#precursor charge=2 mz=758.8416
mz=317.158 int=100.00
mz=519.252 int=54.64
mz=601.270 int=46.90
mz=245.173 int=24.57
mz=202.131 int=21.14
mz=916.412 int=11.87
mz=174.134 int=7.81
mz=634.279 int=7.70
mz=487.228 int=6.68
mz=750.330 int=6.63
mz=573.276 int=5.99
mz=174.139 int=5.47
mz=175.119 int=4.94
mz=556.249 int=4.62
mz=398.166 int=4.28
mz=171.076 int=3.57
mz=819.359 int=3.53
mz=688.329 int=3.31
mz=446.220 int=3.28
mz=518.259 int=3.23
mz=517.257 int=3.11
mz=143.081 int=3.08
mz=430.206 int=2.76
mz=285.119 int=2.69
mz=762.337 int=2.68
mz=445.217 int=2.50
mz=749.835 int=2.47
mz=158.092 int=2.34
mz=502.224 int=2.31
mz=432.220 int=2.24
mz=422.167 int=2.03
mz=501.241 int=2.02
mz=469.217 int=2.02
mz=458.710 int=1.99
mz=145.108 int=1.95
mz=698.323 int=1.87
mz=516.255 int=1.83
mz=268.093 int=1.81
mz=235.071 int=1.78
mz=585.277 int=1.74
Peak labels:
ion	m/z
y1	175.119
y3	432.220
y4	519.252
y5	634.279
y6	762.337
y7	819.359
y8	916.412
y8²⁺	458.710
b1	202.131
b2	317.158
b3	430.206
b4	487.228
b5	601.270
b6	698.323
y1-NH3	158.092
y4-H2O	501.241
y4-NH3	502.224
b4-H2O	469.217
a1	174.134
a5	573.276
prec-H2O²⁺	749.835
prec-NH3²⁺	750.330
int P[+15.9949]G-CO	143.081
int P[+15.9949]G	171.076
int P[+15.9949]GN	285.119
int PGQD	398.166
whole tag	145.108
Candidates, best first: {"[+144.1021]-GDP[+15.9949]GNPGQDSQER": "probable, 90%"}
Mods: an iTRAQ 4-plex tag on the N-terminus and oxidation on P3 | Elemental formula: C56[13C]3H93N20[15N]O26 | Theoretical neutral mass: 1515.6672 Da | Precursor error: +1.0 ppm | Bonds covered: 11 of 12 | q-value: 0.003 | Protein match: Collagen alpha-3(VI) chain (COL6A3, P12111) | Residues: 2155-2167 | Taxon: Homo sapiens | Observed mass: 1515.669 Da

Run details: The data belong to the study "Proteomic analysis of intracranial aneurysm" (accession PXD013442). The sample is from Homo sapiens. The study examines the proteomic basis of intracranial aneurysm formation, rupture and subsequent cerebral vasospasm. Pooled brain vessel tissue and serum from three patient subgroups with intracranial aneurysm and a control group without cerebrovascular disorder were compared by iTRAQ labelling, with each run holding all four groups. Sample details: material: brain vessel tissue; groups in itraq mix: control and three intracranial aneurysm subgroups (pooled). For digestion, trypsin was used. Note that the data were acquired on LTQ Orbitrap with HCD fragmentation.